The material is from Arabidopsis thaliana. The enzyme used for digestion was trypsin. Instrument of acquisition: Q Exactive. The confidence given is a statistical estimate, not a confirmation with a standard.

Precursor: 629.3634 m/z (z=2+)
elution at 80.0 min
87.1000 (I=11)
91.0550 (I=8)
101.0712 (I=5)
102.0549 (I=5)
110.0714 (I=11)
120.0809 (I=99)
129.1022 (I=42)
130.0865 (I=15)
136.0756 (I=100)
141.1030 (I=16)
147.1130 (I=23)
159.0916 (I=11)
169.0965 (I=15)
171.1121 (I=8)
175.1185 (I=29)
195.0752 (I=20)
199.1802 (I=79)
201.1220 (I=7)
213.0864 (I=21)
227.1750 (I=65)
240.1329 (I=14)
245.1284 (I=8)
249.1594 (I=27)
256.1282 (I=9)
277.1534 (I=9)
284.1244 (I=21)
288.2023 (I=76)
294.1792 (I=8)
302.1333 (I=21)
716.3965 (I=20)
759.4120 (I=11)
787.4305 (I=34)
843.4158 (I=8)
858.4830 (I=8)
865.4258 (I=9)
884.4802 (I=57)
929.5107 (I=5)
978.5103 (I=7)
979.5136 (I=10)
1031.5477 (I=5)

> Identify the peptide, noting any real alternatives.
LLFPAALEDIR (0.99)

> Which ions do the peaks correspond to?
102.05 is imm. E; 120.08 is imm. F; 141.10 is int PA-CO; 169.10 is int PA; 175.12 is y(1); 199.18 is a(2); 227.18 is b(2); 240.13 is int PAA; 245.13 is int FP; 288.20 is y(2); 716.40 is y(6); 787.43 is y(7); 884.48 is y(8); 1031.55 is y(9)

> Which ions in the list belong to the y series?
y1, y2, y6, y7, y8 and y9.

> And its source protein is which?
Uncharacterized membrane protein At1g75140 (At1g75140, Q9FRK5), residues 404 to 414 (other genes whose proteins hold it: 3).

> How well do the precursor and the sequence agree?
m/z calculated: 629.3637. Resulting error: -0.5 ppm.

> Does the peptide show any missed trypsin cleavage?
No, none.